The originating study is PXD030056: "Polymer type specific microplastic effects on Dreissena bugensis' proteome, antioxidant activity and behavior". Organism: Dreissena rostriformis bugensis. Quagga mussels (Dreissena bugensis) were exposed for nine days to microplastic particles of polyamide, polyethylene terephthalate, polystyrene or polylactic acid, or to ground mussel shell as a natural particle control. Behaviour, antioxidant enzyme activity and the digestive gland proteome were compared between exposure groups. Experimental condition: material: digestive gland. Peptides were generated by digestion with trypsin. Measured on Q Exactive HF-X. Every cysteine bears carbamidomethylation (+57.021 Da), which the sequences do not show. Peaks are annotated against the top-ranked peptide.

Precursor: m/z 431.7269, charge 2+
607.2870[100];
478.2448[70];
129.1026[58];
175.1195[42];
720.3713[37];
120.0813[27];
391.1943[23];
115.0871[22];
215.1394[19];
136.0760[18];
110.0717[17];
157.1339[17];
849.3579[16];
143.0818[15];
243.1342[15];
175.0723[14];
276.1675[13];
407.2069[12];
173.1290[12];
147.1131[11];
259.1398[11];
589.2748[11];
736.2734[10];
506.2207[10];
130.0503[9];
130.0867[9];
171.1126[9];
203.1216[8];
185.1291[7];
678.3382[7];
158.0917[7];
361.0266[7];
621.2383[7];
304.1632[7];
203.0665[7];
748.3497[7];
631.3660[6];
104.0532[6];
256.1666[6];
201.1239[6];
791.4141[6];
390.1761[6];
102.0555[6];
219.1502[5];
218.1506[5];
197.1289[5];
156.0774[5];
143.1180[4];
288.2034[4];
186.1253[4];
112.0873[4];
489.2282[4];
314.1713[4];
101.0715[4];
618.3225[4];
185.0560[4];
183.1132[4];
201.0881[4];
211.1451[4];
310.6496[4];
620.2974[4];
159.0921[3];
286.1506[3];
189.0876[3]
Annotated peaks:
102.0555 → imm. E
104.0532 → imm. M
112.0873 → imm. R-NH3
115.0871 → a2
143.0818 → b2
157.1339 → internal-AI-CO
158.0917 → y1-NH3
175.1195 → y1
185.1291 → internal-AI
201.0881 → internal-EA
215.1394 → internal-IE-CO
243.1342 → internal-IE
256.1666 → b3
259.1398 → y2-NH3
276.1675 → y2
314.1713 → internal-AIE
407.2069 → y3
478.2448 → y4
589.2748 → y5-H2O
607.2870 → y5
720.3713 → y6
791.4141 → y7
Peptide: AAIEAMTR
Match confidence: 99%
Could also be: nothing close
Mods: none
Calculated monoisotopic mass: 861.4378 Da
Share of listed intensity explained: 53%
Bonds covered: 7 of 7
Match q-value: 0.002
Observed mass: 861.439 Da